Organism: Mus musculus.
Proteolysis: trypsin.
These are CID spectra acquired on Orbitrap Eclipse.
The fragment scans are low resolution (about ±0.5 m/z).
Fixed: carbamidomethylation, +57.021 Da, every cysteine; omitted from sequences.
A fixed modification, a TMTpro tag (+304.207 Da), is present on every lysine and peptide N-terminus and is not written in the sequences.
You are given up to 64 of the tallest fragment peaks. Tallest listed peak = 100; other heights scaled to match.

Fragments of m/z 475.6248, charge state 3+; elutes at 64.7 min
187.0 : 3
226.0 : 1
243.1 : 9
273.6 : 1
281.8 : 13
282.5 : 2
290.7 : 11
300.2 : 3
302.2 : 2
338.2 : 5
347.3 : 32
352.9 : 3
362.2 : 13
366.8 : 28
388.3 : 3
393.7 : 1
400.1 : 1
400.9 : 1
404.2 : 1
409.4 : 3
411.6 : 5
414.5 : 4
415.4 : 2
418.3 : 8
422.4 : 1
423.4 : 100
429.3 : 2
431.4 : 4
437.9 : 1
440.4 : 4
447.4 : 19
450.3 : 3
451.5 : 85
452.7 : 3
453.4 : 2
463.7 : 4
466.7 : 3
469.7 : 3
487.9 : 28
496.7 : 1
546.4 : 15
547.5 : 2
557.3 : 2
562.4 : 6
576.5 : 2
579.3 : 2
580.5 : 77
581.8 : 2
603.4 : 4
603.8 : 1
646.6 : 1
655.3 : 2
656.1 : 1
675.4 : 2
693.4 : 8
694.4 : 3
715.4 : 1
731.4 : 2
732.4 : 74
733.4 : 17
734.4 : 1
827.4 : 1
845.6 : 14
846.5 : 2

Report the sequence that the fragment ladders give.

Precursor: m/z 475.6248; charge: 3+; neutral mass: 1423.853 Da.

Stepping through the y ions from the C-terminus, beginning from water plus a proton (19.018):
y1 451.5: +432.5 = K(+304.21)
y2 580.5: +129.0 = E
y3 693.4: +112.9 = L/I
From: last y ion; to: whole peptide (MH+); difference: 731.5 = residues left unassigned

Reading the b ions from the N-terminus, with a proton (1.007) as the start:
b1 418.3: +417.3 = L/I with the terminal +304.21
b2 546.4: +128.1 = Q
b3 603.4: +57.0 = G
b4 732.4: +129.0 = E
b5 845.6: +113.2 = L/I
Gap between the last b ion and the whole peptide (MH+, less water): 561.2 = possibly E + K(+304.21) (order not shown)

The peptide matched here is LQGELEK; its mass is calculated as 1423.853 Da. The masses do not tell L from I, so that choice is not read from the ladders.

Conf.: 0.85
Other possibilities: INAEIEK, probability 0.10
Fragment ions for the leading candidate: y1 451.5, y2 580.5, y2(2+) 290.7, y3 693.4, y3(2+) 347.3, y5(2+) 440.4, b1 418.3, b2 546.4, b3 603.4, b4 732.4, b4(2+) 366.8, b5 845.6, b5(2+) 423.4, b6(2+) 487.9, y2-18 562.4, b2 isotope 547.5, y3 isotope 694.4, b4 isotope 733.4, b5 isotope 846.5